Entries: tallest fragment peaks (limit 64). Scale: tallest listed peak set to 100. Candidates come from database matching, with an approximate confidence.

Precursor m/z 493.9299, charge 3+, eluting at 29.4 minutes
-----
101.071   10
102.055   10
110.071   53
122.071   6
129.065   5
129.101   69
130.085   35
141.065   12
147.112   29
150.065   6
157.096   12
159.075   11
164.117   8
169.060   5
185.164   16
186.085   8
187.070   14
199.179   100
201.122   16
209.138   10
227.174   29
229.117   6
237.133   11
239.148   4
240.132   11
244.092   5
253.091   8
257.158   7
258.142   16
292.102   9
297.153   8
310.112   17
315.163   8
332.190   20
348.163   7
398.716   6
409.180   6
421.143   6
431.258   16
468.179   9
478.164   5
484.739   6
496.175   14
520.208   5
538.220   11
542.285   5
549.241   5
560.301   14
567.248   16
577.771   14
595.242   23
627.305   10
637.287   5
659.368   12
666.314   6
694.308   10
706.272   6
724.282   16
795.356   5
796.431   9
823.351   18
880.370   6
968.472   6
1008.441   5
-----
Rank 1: LLVGEGDHVEVGQK, 0.99
PTMs: none
Chemical formula: C64H106N18O22
Error: -3.4 ppm
Protein match: DNA-directed RNA polymerase subunit beta' (rpoC, Q8CJT1)
Measured neutral mass: 1478.768 Da
Fragment assignments: 147.112 y1, 332.190 y3, 431.258 y4, 560.301 y5, 659.368 y6, 796.431 y7, 398.716 y7^2, 968.472 y9, 484.739 y9^2, 577.771 y11^2, 627.305 y12^2, 227.174 b2, 129.101 y1-H2O, 130.085 y1-NH3, 257.158 y2-H2O, 258.142 y2-NH3, 315.163 y3-NH3, 542.285 y5-H2O, 199.179 a2, 157.096 int(VG), 159.075 int(GE-CO), 169.060 int(GE-H2O), 186.085 int(GQ), 187.070 int(GE), 201.122 int(VE-CO), 209.138 int(HV-CO), 229.117 int(VE), 237.133 int(HV), 244.092 int(GEG), 253.091 int(DH), 310.112 int(GDH), 409.180 int(GDHV), 101.071 imm(Q), 102.055 imm(E), 110.071 imm(H)

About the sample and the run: Organism of origin: Streptomyces coelicolor A3(2). Protease for the digest: trypsin. The instrument in this experiment was Q Exactive; ions were fragmented by HCD.